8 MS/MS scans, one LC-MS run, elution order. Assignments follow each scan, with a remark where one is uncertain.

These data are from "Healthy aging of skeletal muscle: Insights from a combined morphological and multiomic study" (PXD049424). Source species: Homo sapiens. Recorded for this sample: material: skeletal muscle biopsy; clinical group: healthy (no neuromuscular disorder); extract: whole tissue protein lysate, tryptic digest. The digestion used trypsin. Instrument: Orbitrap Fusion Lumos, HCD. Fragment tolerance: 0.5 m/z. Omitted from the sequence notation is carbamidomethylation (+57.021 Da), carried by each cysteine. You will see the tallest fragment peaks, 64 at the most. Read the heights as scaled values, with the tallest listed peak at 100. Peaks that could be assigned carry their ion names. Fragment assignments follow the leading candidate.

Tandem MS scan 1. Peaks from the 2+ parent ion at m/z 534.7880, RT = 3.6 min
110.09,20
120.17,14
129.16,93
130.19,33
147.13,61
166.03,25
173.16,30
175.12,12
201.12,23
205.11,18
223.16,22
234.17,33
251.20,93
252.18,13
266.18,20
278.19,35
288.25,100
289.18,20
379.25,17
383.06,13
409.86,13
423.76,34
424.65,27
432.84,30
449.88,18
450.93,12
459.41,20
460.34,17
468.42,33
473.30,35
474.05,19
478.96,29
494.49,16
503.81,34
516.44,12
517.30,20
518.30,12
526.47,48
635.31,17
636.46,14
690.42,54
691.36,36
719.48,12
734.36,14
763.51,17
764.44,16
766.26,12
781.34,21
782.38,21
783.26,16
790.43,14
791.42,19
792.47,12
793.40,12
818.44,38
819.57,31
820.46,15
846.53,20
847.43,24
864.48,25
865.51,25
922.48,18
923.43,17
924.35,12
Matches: not identified
Observed mass: 1067.561 Da

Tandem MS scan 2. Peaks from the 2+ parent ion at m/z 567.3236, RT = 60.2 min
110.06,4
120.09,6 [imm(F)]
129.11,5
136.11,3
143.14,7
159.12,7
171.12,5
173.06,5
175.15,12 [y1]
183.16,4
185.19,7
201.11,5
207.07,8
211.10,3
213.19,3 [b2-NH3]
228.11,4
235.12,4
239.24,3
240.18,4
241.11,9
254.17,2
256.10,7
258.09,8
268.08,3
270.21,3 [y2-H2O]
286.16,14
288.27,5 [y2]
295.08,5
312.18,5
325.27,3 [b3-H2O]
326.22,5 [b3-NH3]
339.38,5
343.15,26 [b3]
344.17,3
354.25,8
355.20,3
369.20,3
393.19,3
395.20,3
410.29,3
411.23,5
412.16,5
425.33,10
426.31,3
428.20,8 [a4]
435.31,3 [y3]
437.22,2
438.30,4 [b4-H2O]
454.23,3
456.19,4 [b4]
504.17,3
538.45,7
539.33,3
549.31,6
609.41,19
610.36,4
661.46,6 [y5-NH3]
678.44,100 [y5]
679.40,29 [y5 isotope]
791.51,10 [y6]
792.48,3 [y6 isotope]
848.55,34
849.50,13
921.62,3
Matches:
* TQIIQDFLR (prob. 45%)
Observed mass: 1132.633 Da

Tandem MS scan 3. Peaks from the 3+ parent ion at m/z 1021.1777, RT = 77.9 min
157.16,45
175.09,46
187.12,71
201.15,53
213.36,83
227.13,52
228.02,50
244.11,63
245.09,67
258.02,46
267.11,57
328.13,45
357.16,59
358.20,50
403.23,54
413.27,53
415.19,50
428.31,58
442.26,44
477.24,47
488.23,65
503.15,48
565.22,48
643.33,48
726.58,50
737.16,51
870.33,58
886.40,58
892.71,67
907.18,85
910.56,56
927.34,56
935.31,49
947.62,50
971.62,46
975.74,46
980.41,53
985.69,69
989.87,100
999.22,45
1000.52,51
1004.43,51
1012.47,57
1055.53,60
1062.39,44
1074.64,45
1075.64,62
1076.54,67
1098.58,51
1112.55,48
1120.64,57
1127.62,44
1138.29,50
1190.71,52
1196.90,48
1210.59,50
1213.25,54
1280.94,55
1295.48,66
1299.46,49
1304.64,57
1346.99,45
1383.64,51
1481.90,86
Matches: unidentified
Observed mass: 3060.511 Da

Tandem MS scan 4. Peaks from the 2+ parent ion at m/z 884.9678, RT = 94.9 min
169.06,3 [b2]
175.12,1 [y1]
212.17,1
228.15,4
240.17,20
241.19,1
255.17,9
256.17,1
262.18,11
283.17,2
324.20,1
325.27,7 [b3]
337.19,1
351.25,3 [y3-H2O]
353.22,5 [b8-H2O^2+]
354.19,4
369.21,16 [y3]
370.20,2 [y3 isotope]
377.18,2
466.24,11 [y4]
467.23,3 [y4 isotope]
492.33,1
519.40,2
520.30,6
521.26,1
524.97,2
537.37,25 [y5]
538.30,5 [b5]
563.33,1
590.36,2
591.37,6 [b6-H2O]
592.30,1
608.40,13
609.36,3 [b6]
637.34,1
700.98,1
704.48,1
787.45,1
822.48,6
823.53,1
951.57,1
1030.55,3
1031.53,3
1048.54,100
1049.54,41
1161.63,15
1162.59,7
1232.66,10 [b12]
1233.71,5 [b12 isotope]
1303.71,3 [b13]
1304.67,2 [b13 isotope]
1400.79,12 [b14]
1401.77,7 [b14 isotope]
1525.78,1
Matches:
* APRRGAGGHPQFAPHGR (prob. 90%)
Molecular formula: C76H117N31O19; Theoretical neutral mass: 1767.9142 Da; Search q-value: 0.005; Observed mass: 1767.921 Da

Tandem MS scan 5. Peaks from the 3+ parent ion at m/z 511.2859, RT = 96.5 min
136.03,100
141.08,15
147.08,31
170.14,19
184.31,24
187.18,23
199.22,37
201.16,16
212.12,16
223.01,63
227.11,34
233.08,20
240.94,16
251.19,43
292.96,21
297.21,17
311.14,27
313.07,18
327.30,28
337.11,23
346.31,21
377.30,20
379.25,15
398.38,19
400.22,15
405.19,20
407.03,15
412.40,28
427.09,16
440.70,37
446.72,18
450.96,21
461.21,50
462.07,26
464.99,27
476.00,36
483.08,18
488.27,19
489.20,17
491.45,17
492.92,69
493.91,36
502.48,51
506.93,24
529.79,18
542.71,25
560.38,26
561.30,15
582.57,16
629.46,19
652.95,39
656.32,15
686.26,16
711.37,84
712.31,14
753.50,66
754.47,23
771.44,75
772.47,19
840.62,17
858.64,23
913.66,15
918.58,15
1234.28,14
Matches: no confident match
Observed mass: 1530.836 Da

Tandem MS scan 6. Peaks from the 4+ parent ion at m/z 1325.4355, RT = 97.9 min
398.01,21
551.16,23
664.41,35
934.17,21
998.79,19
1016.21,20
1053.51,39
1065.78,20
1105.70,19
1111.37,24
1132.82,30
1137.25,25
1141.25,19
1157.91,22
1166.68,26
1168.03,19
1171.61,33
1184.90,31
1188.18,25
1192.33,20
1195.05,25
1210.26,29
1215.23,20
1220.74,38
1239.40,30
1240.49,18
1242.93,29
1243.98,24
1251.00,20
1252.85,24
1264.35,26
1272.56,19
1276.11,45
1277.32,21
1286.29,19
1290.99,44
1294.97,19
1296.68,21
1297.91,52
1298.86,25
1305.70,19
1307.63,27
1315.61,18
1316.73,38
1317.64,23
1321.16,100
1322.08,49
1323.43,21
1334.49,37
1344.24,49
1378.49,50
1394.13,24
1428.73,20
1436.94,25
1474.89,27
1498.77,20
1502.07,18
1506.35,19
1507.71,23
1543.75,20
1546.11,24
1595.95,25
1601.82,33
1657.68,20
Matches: unknown
Observed mass: 5297.713 Da

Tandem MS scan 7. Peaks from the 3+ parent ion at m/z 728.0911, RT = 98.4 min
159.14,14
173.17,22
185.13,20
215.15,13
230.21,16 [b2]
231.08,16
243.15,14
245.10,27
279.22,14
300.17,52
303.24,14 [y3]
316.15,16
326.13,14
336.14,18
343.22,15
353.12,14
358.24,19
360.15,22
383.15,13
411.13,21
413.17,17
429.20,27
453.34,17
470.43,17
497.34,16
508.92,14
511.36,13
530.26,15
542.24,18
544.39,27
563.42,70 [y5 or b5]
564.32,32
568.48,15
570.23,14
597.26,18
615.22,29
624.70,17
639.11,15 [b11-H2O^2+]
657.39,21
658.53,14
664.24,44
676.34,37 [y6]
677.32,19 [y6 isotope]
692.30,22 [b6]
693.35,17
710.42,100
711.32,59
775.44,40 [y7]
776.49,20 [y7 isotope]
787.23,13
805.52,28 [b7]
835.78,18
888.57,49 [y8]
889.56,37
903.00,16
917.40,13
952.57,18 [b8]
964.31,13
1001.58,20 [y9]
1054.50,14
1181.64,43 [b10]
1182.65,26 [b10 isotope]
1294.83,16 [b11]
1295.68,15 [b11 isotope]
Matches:
* KTYIGEIFTQILVLPYVGK (prob. 99%)
Molecular formula: C106H168N22O27; Theoretical neutral mass: 2181.2449 Da; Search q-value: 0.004; Observed mass: 2181.251 Da

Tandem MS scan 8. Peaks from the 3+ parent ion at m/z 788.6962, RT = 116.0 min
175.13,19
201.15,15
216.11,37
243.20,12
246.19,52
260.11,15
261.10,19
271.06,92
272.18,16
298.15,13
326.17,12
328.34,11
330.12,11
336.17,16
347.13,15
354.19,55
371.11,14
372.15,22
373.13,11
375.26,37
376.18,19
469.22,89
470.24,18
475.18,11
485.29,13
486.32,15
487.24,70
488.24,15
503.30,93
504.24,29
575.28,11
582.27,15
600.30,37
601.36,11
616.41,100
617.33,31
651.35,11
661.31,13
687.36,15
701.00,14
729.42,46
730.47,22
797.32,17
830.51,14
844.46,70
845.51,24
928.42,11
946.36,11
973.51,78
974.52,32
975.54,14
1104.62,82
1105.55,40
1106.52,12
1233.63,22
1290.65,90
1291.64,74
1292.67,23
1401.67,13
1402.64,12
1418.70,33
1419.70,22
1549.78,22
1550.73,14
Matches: unassigned
Observed mass: 2363.067 Da